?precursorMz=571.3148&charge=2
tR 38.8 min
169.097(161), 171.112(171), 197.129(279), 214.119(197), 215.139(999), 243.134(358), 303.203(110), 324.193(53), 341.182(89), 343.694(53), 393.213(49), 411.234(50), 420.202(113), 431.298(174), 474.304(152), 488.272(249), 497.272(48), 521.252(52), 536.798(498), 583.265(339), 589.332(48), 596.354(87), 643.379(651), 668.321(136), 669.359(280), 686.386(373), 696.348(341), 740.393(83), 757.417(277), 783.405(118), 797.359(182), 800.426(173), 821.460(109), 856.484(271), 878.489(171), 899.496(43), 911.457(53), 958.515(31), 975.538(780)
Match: EIVNPDK(carb)GVK
Probability: 90%
Also possible: none close
Mods: carbamylation on K7; Formula: C49H84N14O17; Monoisotopic mass: 1140.6139 Da; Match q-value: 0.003; Precursor neutral mass: 1140.615 Da
Peak labels: {"a2+": 215.14, "b2+": 243.13, "y3+": 303.20, "b3-H2O+": 324.19, "y6++": 343.69, "y4+": 474.30, "y5+": 589.33, "b6+": 668.32, "y6-NH3+": 669.36, "y6+": 686.39, "y7-NH3+": 783.41, "y7+": 800.43, "y8+": 899.50}

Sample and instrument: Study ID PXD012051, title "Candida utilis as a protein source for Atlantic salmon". Species sampled: Salmo salar. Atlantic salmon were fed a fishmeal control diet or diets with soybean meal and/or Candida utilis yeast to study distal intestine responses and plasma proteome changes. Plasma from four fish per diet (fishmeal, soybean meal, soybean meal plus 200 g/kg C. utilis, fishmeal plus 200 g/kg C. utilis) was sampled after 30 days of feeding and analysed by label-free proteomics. Sample conditions: material: blood plasma. Proteolysis was carried out with trypsin. Tandem mass spectra were obtained on Q Exactive.